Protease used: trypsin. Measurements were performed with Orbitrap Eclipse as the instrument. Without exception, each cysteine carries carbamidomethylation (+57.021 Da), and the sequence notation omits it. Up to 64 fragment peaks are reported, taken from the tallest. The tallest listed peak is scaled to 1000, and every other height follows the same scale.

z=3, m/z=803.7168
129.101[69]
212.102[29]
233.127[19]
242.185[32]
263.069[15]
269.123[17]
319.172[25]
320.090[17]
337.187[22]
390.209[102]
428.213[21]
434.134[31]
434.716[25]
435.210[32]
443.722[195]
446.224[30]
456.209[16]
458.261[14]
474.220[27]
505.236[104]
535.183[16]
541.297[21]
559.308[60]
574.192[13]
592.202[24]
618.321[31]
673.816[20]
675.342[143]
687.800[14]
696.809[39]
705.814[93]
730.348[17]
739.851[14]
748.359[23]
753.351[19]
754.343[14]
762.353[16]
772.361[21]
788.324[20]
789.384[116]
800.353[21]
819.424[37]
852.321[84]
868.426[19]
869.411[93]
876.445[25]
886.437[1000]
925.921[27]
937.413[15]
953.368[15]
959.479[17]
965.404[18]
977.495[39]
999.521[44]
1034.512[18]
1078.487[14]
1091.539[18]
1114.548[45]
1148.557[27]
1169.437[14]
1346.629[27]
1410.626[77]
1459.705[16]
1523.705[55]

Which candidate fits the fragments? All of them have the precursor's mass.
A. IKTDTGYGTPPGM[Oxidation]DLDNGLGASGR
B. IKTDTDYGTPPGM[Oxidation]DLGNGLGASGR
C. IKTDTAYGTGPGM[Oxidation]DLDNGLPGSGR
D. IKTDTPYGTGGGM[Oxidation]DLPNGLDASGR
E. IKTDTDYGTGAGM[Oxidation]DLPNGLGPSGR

Option: D; peptide: IKTDTPYGTGGGM[Oxidation]DLPNGLDASGR. Count the b and y ions that match: 8 for A, 6 for B, 5 for C, 24 for D and 5 for E.

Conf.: very strong, 99%
Annotated peaks: 886.437: y9, 443.722: y9++, 675.342: y7, 789.384: y8, 505.236: y5, 390.209: y4, 705.814: b14++, 869.411: y9-NH3, 1410.626: b14, 559.308: b5, 1523.705: b15, 1114.548: y11, 999.521: y10, 977.495: b9, 696.809: b14-H2O++, 819.424: b7, 435.210: y9-NH3++, 242.185: b2, 618.321: y6, 446.224: KTDT internal, 212.102: PN internal, 1346.629: b14-CH4SO, 1148.557: b12, 925.921: y19++, 319.172: y3, 876.445: b8, 434.716: y9-H2O++, 541.297: b5-H2O, 772.361: y8-NH3, 868.426: y9-H2O, 753.351: b15-H2O++, 1034.512: b10, 1091.539: b11, 269.123: PNG internal, 320.090: GM[Oxidation]D internal, 959.479: b9-H2O, 762.353: b15++, 1459.705: b15-CH4SO, 263.069: M[Oxidation]D internal, 458.261: b4